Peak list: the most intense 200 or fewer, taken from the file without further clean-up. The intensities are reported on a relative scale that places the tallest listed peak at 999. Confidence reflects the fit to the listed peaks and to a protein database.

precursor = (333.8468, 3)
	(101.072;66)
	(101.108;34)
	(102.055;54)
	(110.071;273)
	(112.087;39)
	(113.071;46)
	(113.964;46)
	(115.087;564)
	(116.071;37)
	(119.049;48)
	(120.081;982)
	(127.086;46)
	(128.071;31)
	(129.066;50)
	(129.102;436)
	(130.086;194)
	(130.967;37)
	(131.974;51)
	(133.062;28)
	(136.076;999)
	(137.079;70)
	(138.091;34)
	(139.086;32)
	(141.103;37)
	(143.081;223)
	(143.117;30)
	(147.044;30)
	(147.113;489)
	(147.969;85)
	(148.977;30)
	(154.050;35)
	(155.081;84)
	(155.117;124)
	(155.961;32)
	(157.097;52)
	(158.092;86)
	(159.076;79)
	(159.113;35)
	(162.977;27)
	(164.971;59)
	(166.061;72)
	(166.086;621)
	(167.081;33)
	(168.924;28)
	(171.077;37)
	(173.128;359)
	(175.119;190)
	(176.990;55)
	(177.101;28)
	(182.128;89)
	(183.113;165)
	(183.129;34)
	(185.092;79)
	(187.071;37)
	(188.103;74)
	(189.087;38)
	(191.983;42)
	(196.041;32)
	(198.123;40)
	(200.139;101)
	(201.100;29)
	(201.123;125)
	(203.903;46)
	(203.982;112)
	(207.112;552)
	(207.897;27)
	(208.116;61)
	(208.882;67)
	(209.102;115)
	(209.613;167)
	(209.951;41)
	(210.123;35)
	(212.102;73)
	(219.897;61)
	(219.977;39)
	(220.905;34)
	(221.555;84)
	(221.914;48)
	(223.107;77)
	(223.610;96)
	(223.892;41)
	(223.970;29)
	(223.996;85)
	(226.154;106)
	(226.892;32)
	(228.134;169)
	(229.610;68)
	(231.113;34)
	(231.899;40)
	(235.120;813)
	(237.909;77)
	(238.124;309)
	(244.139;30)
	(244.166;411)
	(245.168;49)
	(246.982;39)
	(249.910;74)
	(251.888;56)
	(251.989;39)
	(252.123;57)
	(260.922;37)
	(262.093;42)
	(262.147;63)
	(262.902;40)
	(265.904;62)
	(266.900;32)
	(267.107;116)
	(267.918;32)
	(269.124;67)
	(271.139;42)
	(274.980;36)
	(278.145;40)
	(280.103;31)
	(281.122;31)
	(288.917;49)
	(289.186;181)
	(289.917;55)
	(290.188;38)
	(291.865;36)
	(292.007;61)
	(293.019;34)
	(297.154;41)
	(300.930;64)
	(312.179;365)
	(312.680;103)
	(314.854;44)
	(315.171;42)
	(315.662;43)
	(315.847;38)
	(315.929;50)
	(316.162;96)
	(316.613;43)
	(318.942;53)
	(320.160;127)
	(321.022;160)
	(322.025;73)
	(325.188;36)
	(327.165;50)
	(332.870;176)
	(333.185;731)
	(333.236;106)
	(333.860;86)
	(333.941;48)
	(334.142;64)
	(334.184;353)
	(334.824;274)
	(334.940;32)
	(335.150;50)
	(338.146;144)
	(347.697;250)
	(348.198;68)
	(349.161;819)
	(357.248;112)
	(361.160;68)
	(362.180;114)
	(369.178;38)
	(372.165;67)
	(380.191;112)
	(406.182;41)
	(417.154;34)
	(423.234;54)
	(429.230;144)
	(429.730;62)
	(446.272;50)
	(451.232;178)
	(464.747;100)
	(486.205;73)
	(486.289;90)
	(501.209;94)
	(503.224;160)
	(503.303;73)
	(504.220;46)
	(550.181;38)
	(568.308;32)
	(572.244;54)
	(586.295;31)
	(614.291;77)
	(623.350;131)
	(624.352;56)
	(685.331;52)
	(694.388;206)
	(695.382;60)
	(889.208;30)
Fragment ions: 147.11 = y1, 244.17 = y2, 357.25 = y3, 486.29 = y4, 623.35 = y5, 312.18 = y5(2+), 694.39 = y6, 347.70 = y6(2+), 429.23 = y7(2+), 464.75 = y8(2+), 143.08 = b2, 129.10 = y1-18, 130.09 = y1-17, 226.15 = y2-18, 115.09 = a2, 338.15 = internal-AHE, 362.18 = internal-HEL-18, 372.17 = internal-YAH, 380.19 = internal-HEL, 451.23 = internal-AHEL, 501.21 = internal-YAHE, 101.11 = imm(K), 102.06 = imm(E), 110.07 = imm(H), 136.08 = imm(Y), 137.08 = imm(Y) 13C, 245.17 = y2 13C, 312.68 = y5(2+) 13C, 348.20 = y6(2+) 13C, 429.73 = y7(2+) 13C, 624.35 = y5 13C
Peptide: AAYAHELPK
ID confidence: 99%
Chemical formula: C46H70N12O13
Theoretical neutral mass: 998.5185 Da
Precursor error: +0.0 ppm
Matched intensity: 31%
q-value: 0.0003
Source protein: Large ribosomal subunit protein uL18 (RPL5, P46777)
Protein positions: 77-85
Species: Homo sapiens
Precursor neutral mass: 998.519 Da
Termini: one end was not made by the enzyme

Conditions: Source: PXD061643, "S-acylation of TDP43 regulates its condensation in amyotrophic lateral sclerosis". The sample originates from Homo sapiens. Sample conditions: strain: SH-SY5Y; material: cells; genotype: control vector; extract: streptavidin pull-down. Proteolysis was carried out with trypsin. Which instrument and fragmentation? Q Exactive and HCD.